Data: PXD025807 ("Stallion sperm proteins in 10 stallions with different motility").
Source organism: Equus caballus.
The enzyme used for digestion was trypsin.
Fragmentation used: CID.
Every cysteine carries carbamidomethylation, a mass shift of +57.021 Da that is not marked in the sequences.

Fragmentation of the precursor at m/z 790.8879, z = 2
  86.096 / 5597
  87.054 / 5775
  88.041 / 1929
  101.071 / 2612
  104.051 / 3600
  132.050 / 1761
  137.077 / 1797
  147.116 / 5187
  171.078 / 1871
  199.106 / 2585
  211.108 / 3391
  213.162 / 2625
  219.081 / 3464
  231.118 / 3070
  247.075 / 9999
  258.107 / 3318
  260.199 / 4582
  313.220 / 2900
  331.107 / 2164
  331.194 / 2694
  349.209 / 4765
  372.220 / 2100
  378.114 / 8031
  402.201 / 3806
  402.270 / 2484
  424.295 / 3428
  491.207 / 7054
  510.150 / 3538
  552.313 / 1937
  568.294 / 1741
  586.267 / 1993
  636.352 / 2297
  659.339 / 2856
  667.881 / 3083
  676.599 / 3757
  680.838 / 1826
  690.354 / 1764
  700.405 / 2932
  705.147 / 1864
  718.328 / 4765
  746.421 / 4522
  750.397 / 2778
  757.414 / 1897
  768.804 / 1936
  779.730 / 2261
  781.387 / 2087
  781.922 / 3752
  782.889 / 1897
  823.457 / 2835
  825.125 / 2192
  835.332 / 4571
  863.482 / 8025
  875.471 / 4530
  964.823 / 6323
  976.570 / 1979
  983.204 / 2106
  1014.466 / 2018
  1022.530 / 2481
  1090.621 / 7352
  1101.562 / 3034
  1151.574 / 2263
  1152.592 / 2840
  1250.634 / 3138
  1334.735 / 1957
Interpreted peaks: {"y2": 260.199, "y4": 402.270, "y7": 746.421, "y8": 875.471, "y9": 1022.530, "y10": 1151.574, "y11": 1250.634, "b2": 331.107, "b6": 835.332, "y3-H2O": 313.220, "L/I immonium": 86.096, "Q immonium": 101.071}
Proposed peptide: [Acetyl]-CQVEFELACAAIK (90%)
PTMs: acetylation on the N-terminus; Elemental formula: C68H109N17O22S2; Theoretical neutral mass: 1579.7375 Da; Precursor mass error: +15.0 ppm; Bond coverage: 7 of 12; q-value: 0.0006; From protein: Diazepam-binding inhibitor-like 5 (A0A9L0S210); Residues whose order the peaks leave open: C1-Q2, L7-C9, I12-K13